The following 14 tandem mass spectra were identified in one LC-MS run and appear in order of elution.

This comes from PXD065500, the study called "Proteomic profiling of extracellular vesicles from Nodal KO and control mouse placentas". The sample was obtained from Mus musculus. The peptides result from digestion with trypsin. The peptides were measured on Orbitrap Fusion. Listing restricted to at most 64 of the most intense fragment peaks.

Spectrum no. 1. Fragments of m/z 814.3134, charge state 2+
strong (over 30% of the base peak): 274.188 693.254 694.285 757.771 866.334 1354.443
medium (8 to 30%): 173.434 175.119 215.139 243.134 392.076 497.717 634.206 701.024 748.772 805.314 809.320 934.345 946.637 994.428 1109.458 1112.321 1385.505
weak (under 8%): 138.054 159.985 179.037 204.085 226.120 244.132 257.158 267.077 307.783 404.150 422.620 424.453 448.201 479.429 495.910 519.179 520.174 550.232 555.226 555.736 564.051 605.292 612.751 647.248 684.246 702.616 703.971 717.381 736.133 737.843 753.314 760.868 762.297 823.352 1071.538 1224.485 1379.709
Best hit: IEC[+58.0055]DDKGDGSC[+58.0055]DVR (confidence 90%)
Annotated peaks: 175.119 is y1, 215.139 is a2, 243.134 is b2, 244.132 is internal DK, 257.158 is y2-NH3, 274.188 is y2, 392.076 is internal C[+58.0055]DD, 404.150 is b3, 497.717 is y9++, 519.179 is b4, 520.174 is internal C[+58.0055]DDK, 550.232 is y4, 555.226 is y10++, 555.736 is y10++ isotope, 612.751 is y11++, 634.206 is b5, 684.246 is y12-H2O++, 693.254 is y12++, 694.285 is y6, 748.772 is y13-H2O++, 757.771 is y13++, 762.297 is b6, 805.314 is p-H2O++, 809.320 is y7, 866.334 is y8, 934.345 is b8, 994.428 is y9, 1109.458 is y10, 1224.485 is y11, 1354.443 is b12, 1385.505 is y12

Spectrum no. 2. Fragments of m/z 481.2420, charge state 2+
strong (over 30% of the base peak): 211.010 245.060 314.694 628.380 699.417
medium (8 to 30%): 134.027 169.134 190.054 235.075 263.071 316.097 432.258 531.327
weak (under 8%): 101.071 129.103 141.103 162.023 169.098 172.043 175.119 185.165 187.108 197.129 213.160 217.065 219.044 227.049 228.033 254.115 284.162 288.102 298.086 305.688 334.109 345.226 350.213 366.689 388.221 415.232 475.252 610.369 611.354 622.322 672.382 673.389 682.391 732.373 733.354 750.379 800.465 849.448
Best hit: C[+58.0055]TAPVSGLR (confidence 90%)
Annotated peaks: 134.027 is a1, 141.103 is internal AP-CO, 169.098 is internal AP, 169.134 is internal PV-CO, 175.119 is y1, 187.108 is internal VS, 197.129 is internal PV, 235.075 is a2, 245.060 is b2-H2O, 263.071 is b2, 284.162 is internal PVS, 305.688 is y6-H2O++, 314.694 is y6++, 316.097 is b3-H2O, 334.109 is b3, 345.226 is y3, 350.213 is y7++, 415.232 is y4-NH3, 432.258 is y4, 531.327 is y5, 610.369 is y6-H2O, 611.354 is y6-NH3, 628.380 is y6, 682.391 is y7-NH3, 699.417 is y7, 800.465 is y8

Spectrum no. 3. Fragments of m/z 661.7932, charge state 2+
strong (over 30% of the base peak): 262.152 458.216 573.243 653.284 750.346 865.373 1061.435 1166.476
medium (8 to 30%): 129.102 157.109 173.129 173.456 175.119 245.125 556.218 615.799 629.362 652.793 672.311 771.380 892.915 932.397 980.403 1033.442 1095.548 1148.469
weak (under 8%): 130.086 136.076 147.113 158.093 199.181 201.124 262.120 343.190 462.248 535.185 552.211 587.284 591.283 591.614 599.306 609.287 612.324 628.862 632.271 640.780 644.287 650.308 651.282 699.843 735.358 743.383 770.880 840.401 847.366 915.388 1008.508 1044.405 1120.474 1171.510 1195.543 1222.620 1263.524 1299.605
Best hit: RWDDVVC[+58.0055]ESR (confidence 90%)
Annotated peaks: 157.109 is y1-H2O, 158.093 is y1-NH3, 175.119 is y1, 245.125 is y2-NH3, 262.152 is y2, 343.190 is b2, 458.216 is b3, 535.185 is y4-NH3, 552.211 is y4, 556.218 is b4-NH3, 573.243 is b4, 651.282 is y5, 652.793 is p-H2O++, 653.284 is p-NH3++, 672.311 is b5, 743.383 is a6, 750.346 is y6, 771.380 is b6, 847.366 is y7-H2O, 865.373 is y7, 932.397 is b7, 980.403 is y8, 1033.442 is a8, 1044.405 is b8-NH3, 1061.435 is b8, 1120.474 is a9, 1148.469 is b9, 1166.476 is y9

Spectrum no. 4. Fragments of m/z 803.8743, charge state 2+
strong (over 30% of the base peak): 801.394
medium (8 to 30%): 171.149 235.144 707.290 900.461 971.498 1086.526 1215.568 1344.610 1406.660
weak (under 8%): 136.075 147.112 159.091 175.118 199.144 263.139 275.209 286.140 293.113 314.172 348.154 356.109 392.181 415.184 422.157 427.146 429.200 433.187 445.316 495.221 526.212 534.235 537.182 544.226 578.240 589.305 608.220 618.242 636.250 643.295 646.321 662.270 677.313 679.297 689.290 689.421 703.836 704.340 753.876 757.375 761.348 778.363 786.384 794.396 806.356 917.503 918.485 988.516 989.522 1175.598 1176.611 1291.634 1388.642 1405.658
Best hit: VYEEDAVPGLTPC[+58.0055]R (confidence 90%)
Annotated peaks: 136.075 is immonium Y, 175.118 is y1, 235.144 is a2, 263.139 is b2, 286.140 is internal DAV, 293.113 is internal YE, 392.181 is b3, 415.184 is internal EDAV, 422.157 is internal YEE, 433.187 is y3, 534.235 is y4, 537.182 is internal YEED, 618.242 is b5-H2O, 636.250 is b5, 679.297 is a6, 704.340 is y6, 707.290 is b6, 778.363 is a7, 801.394 is y7, 806.356 is b7, 900.461 is y8, 971.498 is y9, 1086.526 is y10, 1215.568 is y11, 1344.610 is y12

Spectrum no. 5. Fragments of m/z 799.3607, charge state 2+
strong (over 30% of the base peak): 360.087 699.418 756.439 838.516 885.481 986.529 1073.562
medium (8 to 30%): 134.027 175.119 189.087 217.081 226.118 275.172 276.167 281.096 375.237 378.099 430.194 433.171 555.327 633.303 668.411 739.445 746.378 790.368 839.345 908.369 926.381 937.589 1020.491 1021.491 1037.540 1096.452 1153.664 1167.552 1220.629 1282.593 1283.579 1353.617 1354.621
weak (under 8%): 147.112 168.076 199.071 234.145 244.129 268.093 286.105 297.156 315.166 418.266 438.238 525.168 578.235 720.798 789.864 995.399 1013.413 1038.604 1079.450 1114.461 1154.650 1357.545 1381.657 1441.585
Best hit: DTC[+58.0055]FSTEGPNLVTR (confidence 90%)
Annotated peaks: 175.119 is y1, 189.087 is a2, 199.071 is b2-H2O, 217.081 is b2, 276.167 is y2, 360.087 is b3-H2O, 375.237 is y3, 378.099 is b3, 525.168 is b4, 699.418 is y6, 756.439 is y7, 885.481 is y8, 986.529 is y9, 1073.562 is y10, 1220.629 is y11, 1381.657 is y12

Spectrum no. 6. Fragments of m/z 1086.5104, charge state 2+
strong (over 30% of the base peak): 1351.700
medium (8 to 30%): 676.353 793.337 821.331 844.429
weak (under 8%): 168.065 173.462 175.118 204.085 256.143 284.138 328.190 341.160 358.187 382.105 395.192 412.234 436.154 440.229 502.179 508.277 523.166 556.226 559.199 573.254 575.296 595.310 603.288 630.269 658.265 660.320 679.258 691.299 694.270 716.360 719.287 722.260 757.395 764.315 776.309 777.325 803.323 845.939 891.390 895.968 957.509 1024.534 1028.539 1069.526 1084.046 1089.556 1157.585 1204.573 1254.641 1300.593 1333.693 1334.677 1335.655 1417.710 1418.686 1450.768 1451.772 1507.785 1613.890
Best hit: YGC[+58.0055]PWGVPPEAISPGNVQSR (confidence 90%)
Annotated peaks: 175.118 is y1, 256.143 is internal PW-CO, 284.138 is internal PW, 341.160 is internal PWG, 382.105 is b3, 395.192 is internal PPEA, 440.229 is internal PWGV, 502.179 is internal GC[+58.0055]PW, 508.277 is internal PPEAI, 595.310 is internal PPEAIS, 676.353 is y13++, 694.270 is a6, 722.260 is b6, 757.395 is y7, 793.337 is a7, 803.323 is b7-H2O, 821.331 is b7, 844.429 is y8, 895.968 is y17++, 957.509 is y9, 1028.539 is y10, 1157.585 is y11, 1254.641 is y12, 1333.693 is y13-H2O, 1334.677 is y13-NH3, 1351.700 is y13, 1450.768 is y14, 1451.772 is y14 isotope, 1507.785 is y15

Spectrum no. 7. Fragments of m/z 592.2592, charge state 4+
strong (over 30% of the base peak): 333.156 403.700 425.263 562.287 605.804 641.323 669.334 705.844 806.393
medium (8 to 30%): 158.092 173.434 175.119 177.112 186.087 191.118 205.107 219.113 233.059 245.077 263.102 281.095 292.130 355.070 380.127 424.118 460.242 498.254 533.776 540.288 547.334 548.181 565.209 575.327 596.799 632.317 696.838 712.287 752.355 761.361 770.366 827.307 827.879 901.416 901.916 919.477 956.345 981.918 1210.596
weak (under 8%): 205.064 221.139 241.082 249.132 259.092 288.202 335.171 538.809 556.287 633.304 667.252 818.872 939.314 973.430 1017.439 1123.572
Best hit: NAFAC[+58.0055]FDEEASGFIHEDHLR (confidence 90%)
Annotated peaks: 158.092 is a2, 175.119 is y1, 186.087 is b2, 191.118 is internal AF-CO, 205.064 is internal AC[+58.0055]-CO, 219.113 is internal AF, 233.059 is internal AC[+58.0055], 241.082 is internal EE-H2O, 245.077 is internal DE, 259.092 is internal EE, 263.102 is internal FD, 288.202 is y2, 292.130 is internal SGF, 333.156 is b3, 335.171 is y5++, 380.127 is internal FAC[+58.0055], 403.700 is y6++, 424.118 is internal C[+58.0055]FD, 425.263 is y3, 460.242 is y7++, 533.776 is y8++, 540.288 is y4, 548.181 is b5-NH3, 562.287 is y9++, 565.209 is b5, 596.799 is y10-H2O++, 605.804 is y10++, 632.317 is y11-H2O++, 641.323 is y11++, 669.334 is y5, 696.838 is y12-H2O++, 705.844 is y12++, 761.361 is y13-H2O++, 770.366 is y13++, 806.393 is y6, 818.872 is y14-H2O++, 827.307 is b7, 827.879 is y14++, 901.416 is y15++, 901.916 is y15++ isotope, 919.477 is y7, 939.314 is b8-NH3, 956.345 is b8, 981.918 is y16++, 1017.439 is y17++, 1123.572 is y9, 1210.596 is y10

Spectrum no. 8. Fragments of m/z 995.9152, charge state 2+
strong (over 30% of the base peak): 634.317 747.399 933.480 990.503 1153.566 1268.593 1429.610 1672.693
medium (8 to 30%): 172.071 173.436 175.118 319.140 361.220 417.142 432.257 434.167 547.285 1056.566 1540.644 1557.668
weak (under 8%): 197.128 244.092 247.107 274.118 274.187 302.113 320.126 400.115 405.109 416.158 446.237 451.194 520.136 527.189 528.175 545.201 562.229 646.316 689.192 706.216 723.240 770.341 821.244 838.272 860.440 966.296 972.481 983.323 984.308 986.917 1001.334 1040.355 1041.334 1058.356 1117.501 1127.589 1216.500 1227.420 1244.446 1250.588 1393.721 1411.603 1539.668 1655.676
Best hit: NGFDQC[+58.0055]DYGWLSDASVR (confidence 90%)
Annotated peaks: 172.071 is b2, 175.118 is y1, 244.092 is internal DQ, 274.187 is y2, 302.113 is b3-NH3, 319.140 is b3, 320.126 is internal GFD, 361.220 is y3, 405.109 is internal DQC[+58.0055], 416.158 is b4-H2O, 417.142 is b4-NH3, 432.257 is y4, 434.167 is b4, 520.136 is internal DQC[+58.0055]D, 545.201 is b5-NH3, 547.285 is y5, 562.229 is b5, 634.317 is y6, 706.216 is b6-NH3, 723.240 is b6, 747.399 is y7, 821.244 is b7-NH3, 838.272 is b7, 933.480 is y8, 983.323 is b8-H2O, 984.308 is b8-NH3, 986.917 is p-H2O++, 990.503 is y9, 1001.334 is b8, 1041.334 is b9-NH3, 1058.356 is b9, 1153.566 is y10, 1250.588 is y11-H2O, 1268.593 is y11, 1411.603 is y12-H2O, 1429.610 is y12, 1539.668 is y13-H2O, 1540.644 is y13-NH3, 1557.668 is y13, 1655.676 is y14-NH3, 1672.693 is y14

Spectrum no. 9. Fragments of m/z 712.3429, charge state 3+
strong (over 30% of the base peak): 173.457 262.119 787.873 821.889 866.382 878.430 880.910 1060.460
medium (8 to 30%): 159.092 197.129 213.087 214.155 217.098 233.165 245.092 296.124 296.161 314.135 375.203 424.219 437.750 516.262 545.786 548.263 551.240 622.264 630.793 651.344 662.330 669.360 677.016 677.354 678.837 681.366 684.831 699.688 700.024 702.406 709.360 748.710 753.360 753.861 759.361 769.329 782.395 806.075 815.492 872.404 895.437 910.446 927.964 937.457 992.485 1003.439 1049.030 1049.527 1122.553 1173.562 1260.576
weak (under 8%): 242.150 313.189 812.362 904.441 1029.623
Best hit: FNIWGGSLSLGHPFGATGC[+58.0055]R (confidence 90%)
Annotated peaks: 159.092 is immonium W, 245.092 is b2-NH3, 262.119 is b2, 375.203 is b3, 622.264 is y6, 630.793 is y12++, 759.361 is y15++, 769.329 is y7, 787.873 is y16++, 866.382 is y8, 872.404 is y17-NH3++, 880.910 is y17++, 937.457 is y18++, 1003.439 is y9, 1060.460 is y10, 1260.576 is y12

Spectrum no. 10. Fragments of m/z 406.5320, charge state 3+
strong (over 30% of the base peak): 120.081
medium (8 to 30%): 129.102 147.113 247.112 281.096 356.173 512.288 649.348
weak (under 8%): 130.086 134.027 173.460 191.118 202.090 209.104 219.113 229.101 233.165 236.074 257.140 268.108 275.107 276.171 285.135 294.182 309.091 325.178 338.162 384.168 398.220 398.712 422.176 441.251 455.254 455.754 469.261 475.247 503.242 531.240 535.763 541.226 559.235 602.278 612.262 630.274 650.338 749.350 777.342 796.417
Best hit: FC[+58.0055]LFHAFFK (confidence 90%)
Annotated peaks: 120.081 is immonium F, 129.102 is y1-H2O, 130.086 is y1-NH3, 147.113 is y1, 191.118 is internal AF-CO, 209.104 is internal HA, 219.113 is internal AF, 247.112 is internal C[+58.0055]L-CO, 257.140 is internal FH-CO, 275.107 is internal C[+58.0055]L, 276.171 is y2-H2O, 281.096 is a2, 285.135 is internal FH, 294.182 is y2, 309.091 is b2, 325.178 is y5++, 356.173 is internal FHA, 398.220 is internal LFH, 398.712 is y6++, 422.176 is b3, 441.251 is y3, 455.254 is y7++, 455.754 is y7++ isotope, 469.261 is internal LFHA, 503.242 is internal FHAF, 512.288 is y4, 535.763 is y8++, 559.235 is internal C[+58.0055]LFH, 649.348 is y5, 749.350 is a6, 777.342 is b6, 796.417 is y6

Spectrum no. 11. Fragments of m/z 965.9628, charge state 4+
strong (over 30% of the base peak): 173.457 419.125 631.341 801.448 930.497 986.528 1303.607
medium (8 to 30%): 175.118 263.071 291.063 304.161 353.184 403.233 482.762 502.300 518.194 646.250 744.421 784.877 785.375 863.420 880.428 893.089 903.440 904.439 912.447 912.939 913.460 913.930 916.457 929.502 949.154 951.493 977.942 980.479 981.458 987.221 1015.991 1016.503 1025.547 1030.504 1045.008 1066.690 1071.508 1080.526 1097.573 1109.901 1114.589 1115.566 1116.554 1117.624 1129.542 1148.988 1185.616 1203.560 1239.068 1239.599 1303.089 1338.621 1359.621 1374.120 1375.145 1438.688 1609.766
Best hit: C[+58.0055]EQVQPGYFRPFLDHLTWEAEAAQGQGLEVVER (confidence 90%)
Annotated peaks: 175.118 is y1, 263.071 is a2, 291.063 is b2, 304.161 is y2, 403.233 is y3, 419.125 is b3, 502.300 is y4, 518.194 is b4, 631.341 is y5, 646.250 is b5, 744.421 is y6, 784.877 is y15-NH3++, 785.375 is y15-NH3++ isotope, 801.448 is y7, 929.502 is y8, 986.528 is y9, 1097.573 is y10-NH3, 1114.589 is y10, 1129.542 is b18-H2O++, 1185.616 is y11, 1303.089 is b21++, 1338.621 is b22++, 1374.120 is b23++

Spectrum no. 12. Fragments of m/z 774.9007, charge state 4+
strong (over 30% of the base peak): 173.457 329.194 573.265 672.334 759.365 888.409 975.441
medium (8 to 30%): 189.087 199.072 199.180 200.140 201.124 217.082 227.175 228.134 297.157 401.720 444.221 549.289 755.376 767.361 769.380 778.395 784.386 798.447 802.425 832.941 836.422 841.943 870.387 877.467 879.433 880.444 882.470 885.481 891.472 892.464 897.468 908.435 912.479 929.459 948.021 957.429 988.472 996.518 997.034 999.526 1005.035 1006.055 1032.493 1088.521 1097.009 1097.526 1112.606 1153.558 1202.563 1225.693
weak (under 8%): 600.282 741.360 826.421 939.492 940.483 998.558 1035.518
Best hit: LLAENNEIISNIRDSVINLSESVEDGPR (confidence 99%)
Mods: none | Elemental formula: C130H218N38O49 | Error: +0.1 ppm
Annotated peaks: 189.087 is internal SE-CO, 199.072 is internal SE-H2O, 199.180 is a2, 200.140 is internal NI-CO, 201.124 is internal IS, 217.082 is internal SE, 227.175 is b2, 228.134 is internal NI, 329.194 is y3, 444.221 is y4, 573.265 is y5, 672.334 is y6, 741.360 is y7-H2O, 759.365 is y7, 767.361 is b7-NH3, 784.386 is b7, 832.941 is b15-H2O++, 841.943 is b15++, 880.444 is b8-NH3, 882.470 is b16-H2O++, 888.409 is y8, 891.472 is b16++, 897.468 is b8, 948.021 is b17++, 957.429 is y9-H2O, 975.441 is y9, 996.518 is b18-NH3++, 997.034 is b18-NH3++ isotope, 1005.035 is b18++, 1035.518 is y19-NH3++, 1088.521 is y10, 1202.563 is y11

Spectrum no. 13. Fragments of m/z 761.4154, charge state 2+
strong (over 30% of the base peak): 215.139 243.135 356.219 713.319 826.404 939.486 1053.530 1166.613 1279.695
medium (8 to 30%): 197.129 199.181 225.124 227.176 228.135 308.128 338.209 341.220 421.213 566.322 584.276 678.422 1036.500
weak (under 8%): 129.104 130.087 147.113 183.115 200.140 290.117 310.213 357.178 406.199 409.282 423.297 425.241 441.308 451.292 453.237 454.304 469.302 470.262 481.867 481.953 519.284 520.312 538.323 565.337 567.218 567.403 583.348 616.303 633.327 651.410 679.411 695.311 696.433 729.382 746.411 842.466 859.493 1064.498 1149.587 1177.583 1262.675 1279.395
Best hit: ELLLNLIEYLC[+58.0055]K (confidence 90%)
Annotated peaks: 129.104 is y1-H2O, 130.087 is y1-NH3, 147.113 is y1, 199.181 is internal LL-CO, 200.140 is internal LN-CO, 215.139 is a2, 225.124 is b2-H2O, 227.176 is internal LL, 228.135 is internal LN, 243.135 is b2, 290.117 is y2-H2O, 308.128 is y2, 338.209 is b3-H2O, 341.220 is internal LLN, 356.219 is b3, 406.199 is internal IEY, 421.213 is y3, 441.308 is a4, 451.292 is b4-H2O, 454.304 is internal LLLN, 469.302 is b4, 470.262 is internal NLIE, 519.284 is internal LIEY, 565.337 is b5-H2O, 566.322 is b5-NH3, 567.218 is internal EYLC[+58.0055], 583.348 is b5, 584.276 is y4, 678.422 is b6-H2O, 695.311 is y5-H2O, 696.433 is b6, 713.319 is y5, 826.404 is y6, 939.486 is y7, 1036.500 is y8-NH3, 1053.530 is y8, 1149.587 is y9-NH3, 1166.613 is y9, 1262.675 is y10-NH3, 1279.695 is y10

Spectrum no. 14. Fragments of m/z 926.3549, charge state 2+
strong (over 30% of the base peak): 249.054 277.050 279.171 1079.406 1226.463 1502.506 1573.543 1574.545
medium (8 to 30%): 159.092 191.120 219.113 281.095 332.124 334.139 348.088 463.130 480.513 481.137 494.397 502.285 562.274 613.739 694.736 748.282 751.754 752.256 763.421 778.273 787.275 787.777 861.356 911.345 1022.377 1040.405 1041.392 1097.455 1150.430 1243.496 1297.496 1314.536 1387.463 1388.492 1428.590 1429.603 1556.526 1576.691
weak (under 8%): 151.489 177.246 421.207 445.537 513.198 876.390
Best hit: DC[+58.0055]FGC[+58.0055]LREWC[+58.0055]DAFL (confidence 90%)
Annotated peaks: 159.092 is immonium W, 191.120 is internal AF-CO, 219.113 is internal AF, 249.054 is a2, 277.050 is b2, 279.171 is y2, 332.124 is internal GC[+58.0055]L, 334.139 is internal DAF, 348.088 is internal C[+58.0055]DA, 463.130 is b4-H2O, 481.137 is b4, 613.739 is b9++, 751.754 is b11++, 752.256 is b11++ isotope, 778.273 is b12-H2O++, 787.275 is b12++, 787.777 is b12++ isotope, 911.345 is b7, 1022.377 is b8-H2O, 1040.405 is b8, 1041.392 is b8 isotope, 1097.455 is y8, 1226.463 is b9, 1387.463 is b10, 1428.590 is y11, 1429.603 is y11 isotope, 1502.506 is b11, 1556.526 is b12-NH3, 1573.543 is b12, 1574.545 is b12 isotope